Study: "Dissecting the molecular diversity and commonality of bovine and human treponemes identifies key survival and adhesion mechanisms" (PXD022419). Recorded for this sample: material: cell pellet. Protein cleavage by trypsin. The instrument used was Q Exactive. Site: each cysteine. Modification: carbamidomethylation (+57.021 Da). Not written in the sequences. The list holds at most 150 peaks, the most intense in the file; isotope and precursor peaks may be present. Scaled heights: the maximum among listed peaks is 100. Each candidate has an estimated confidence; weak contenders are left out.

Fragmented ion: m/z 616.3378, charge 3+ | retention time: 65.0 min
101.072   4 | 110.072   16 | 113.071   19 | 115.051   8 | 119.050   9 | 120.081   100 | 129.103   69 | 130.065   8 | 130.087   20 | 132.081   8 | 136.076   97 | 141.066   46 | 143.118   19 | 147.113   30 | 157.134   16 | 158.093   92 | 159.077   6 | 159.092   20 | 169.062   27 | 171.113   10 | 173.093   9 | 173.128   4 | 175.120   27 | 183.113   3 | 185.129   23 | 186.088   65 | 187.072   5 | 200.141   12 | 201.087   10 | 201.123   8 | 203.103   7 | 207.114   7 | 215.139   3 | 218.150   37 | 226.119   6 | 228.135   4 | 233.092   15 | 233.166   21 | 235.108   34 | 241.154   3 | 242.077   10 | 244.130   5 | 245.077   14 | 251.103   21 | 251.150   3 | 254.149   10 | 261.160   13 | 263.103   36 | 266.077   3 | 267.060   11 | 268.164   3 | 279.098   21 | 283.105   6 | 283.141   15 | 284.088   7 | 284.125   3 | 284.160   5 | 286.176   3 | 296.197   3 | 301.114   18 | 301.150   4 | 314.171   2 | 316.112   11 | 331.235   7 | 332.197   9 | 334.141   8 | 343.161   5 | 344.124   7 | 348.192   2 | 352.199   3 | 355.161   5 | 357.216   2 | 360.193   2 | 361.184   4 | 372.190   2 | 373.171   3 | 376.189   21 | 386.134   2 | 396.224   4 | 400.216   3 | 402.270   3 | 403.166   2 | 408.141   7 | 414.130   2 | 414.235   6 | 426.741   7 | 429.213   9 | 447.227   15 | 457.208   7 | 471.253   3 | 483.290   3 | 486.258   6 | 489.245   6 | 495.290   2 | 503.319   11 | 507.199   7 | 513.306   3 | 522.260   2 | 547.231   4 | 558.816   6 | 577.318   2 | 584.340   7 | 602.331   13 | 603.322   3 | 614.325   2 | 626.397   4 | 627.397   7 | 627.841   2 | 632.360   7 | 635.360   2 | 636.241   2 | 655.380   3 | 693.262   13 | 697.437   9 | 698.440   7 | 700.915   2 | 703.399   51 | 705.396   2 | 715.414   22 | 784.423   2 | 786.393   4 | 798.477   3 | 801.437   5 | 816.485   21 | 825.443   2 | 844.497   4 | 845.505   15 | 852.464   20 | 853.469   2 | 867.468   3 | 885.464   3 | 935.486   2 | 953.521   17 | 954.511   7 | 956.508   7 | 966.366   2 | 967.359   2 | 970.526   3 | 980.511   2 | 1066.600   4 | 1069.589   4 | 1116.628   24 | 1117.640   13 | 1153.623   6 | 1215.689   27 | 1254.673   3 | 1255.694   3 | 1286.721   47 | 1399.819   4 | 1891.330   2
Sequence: NADFIAVGDKIAETALAK [0.99]
PTMs: none; Chemical formula: C82H135N21O27; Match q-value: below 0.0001; Protein: Elongation factor Ts (tsf, A0AA87TEG1); Measured neutral mass: 1845.992 Da; Order not fixed by the main ion series: N1-A2, I5-A6, G8-K10
Peak identities: imm(F) (120.081), a2 (158.093), y1-H2O (129.103), b2 (186.088), y7 (703.399), y2 (218.150), y1 (147.113), y12 (1215.689), b2-NH3 (169.062), y11 (1116.628), internal DFI (376.189), y8 (816.485), y1-NH3 (130.087), b3 (301.114), internal ADFI (447.227), y11 M+1 (1117.640), y2-H2O (200.141), y5 (503.319), internal FIA (332.197), internal ADF (334.141), y2-NH3 (201.123), y3 (331.235), b3-NH3 (284.088), y6 (632.360), y11(2+) (558.816), internal GDKI (414.235), b3-H2O (283.105), internal AVGD (343.161), y14 (1399.819), internal GDK (301.150), internal AVG (228.135), internal AETA (373.171), internal TAL (286.176), y7(2+) (352.199), y4 (402.270), internal TAL-H2O (268.164), y8-H2O (798.477), internal VGDK (400.216), internal DKI (357.216), internal IAE (314.171), y13-NH3(2+) (635.360)